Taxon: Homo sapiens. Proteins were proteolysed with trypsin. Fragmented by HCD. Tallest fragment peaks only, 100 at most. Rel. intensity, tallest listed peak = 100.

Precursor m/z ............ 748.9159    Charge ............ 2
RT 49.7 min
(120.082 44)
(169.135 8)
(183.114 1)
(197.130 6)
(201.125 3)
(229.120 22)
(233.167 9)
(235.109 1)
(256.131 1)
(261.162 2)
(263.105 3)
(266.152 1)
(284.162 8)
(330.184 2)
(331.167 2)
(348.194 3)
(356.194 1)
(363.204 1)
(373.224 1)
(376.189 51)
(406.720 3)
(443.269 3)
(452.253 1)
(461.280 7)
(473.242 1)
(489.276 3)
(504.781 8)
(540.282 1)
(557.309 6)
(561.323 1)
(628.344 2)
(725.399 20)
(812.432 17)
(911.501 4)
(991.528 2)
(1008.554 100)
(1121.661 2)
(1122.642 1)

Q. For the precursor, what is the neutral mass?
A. A neutral mass of 1495.817 Da follows from (m/z − 1.00728) × 2.

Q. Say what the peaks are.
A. 373.224 [y3 +PTR]; 557.309 [y5 +PS]; 628.344 [y6 +A]; 725.399 [y7 +P]; 363.204 [y7++]; 812.432 [y8 +S]; 406.720 [y8++]; 911.501 [y9 +V]; 1008.554 [y10 +P]; 504.781 [y10++]; 561.323 [y11++ +I]; 229.120 [b2 +ID]; 376.189 [b3 +F]; 489.276 [b4 +I]; 356.194 [y3-NH3]; 540.282 [y5-NH3]; 991.528 [y10-NH3]; 201.125 [a2]; 348.194 [a3]; 461.280 [a4]; 169.135 [internal PV-CO]; 197.130 [internal PV]; 233.167 [internal FI-CO]; 235.109 [internal DF-CO]; 256.131 [internal SPA]; 261.162 [internal FI]; 263.105 [internal DF]; 266.152 [internal PAP]; 284.162 [internal PVS]; 452.253 [internal PVSPA]; 473.242 [internal DFIP]; 120.082 [F immonium]

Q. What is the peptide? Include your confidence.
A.
#1 IDFIPVSPAPSPTR, firm